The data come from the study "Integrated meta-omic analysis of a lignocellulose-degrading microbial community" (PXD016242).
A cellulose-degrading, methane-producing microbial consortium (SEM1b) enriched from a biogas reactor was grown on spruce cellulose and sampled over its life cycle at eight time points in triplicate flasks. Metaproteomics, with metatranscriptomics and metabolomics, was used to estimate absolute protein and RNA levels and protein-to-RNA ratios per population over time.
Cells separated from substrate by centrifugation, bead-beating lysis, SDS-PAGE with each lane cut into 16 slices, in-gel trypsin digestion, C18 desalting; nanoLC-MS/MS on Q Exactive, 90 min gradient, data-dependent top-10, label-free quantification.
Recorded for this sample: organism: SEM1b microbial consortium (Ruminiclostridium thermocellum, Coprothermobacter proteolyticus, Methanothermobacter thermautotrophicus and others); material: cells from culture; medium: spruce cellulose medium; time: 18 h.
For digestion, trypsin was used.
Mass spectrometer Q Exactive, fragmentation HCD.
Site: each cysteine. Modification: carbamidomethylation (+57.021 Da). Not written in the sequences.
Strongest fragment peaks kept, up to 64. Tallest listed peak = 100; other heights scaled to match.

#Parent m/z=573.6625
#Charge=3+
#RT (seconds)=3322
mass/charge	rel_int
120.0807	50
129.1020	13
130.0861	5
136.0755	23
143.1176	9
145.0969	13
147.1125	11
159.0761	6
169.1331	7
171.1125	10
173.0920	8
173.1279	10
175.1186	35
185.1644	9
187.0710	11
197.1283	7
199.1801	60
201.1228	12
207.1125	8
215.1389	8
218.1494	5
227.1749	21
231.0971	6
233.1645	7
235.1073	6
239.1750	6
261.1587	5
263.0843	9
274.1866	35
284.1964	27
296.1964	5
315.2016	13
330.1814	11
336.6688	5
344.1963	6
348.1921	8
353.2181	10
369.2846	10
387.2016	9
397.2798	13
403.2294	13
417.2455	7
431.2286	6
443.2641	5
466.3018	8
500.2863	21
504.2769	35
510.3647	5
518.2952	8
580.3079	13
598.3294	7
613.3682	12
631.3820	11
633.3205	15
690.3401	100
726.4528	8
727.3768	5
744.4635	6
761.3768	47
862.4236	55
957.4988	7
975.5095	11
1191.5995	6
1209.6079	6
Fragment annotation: 175.1186 = y1 | 274.1866 = y2 | 403.2294 = y3 | 504.2769 = y4 | 633.3205 = y5 | 690.3401 = y6 | 761.3768 = y7 | 862.4236 = y8 | 975.5095 = y9 | 1209.6079 = y11 | 227.1749 = b2 | 284.1964 = b3 | 397.2798 = b4 | 510.3647 = b5 | 744.4635 = b7 | 336.6688 = y6-H2O++ | 957.4988 = y9-H2O | 1191.5995 = y11-H2O | 726.4528 = b7-H2O | 199.1801 = a2 | 369.2846 = a4 | 143.1176 = internal LG-CO | 145.0969 = internal TA-CO | 159.0761 = internal GE-CO | 171.1125 = internal LG | 173.0920 = internal TA | 173.1279 = internal IS-CO | 187.0710 = internal GE | 197.1283 = internal LT-H2O | 201.1228 = internal IS | 207.1125 = internal SF-CO | 215.1389 = internal LT | 231.0971 = internal ET | 233.1645 = internal FL-CO | 235.1073 = internal SF | 261.1587 = internal FL | 330.1814 = internal ISF-H2O | 348.1921 = internal ISF | 120.0807 = immonium F
Assignment: LLGLISFLTAGETEVR (prob. 99%)
Calculated monoisotopic mass: 1717.9614 Da | Share of listed intensity explained: 75% | Bond coverage: 13 of 15 | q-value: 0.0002